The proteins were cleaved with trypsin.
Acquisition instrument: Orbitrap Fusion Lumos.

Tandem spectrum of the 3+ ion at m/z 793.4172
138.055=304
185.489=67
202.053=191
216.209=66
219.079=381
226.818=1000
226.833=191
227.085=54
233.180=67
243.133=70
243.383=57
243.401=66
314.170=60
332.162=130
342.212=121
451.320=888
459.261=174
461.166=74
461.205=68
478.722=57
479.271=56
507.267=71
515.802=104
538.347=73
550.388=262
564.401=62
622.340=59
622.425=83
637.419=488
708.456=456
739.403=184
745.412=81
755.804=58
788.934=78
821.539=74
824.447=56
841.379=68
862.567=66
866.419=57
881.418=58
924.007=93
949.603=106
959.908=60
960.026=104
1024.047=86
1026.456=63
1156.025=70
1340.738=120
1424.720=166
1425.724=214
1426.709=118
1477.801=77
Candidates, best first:
* AM[Oxidation]IEAGAAAVHFEDQLASVK[TMTpro] [very high, 99%]
Modified residues: oxidation on M2 and a TMTpro tag on K20; Molecular formula: C98[13C]7H169N25[15N]2O33S; Calculated monoisotopic mass: 2377.2272 Da; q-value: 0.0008; Measured neutral mass: 2377.230 Da; Order not shown by the fragments: A1-M2, G6-A8, F12-D14
Peak assignments:
451.320 → y1+ +K[TMTpro]
550.388 → y2+ +V
637.419 → y3+ +S
708.456 → y4+ +A
821.539 → y5+ +L
949.603 → y6+ +Q
1340.738 → y9+ +FED
1477.801 → y10+ +H
739.403 → y10++
788.934 → y11++ +V
824.447 → y12++ +A
924.007 → y15++ +GAA
1024.047 → y17++ +EA
219.079 → b2+ +AM[Oxidation]
332.162 → b3+ +I
461.205 → b4+ +E
243.133 → internal IE
314.170 → internal IEA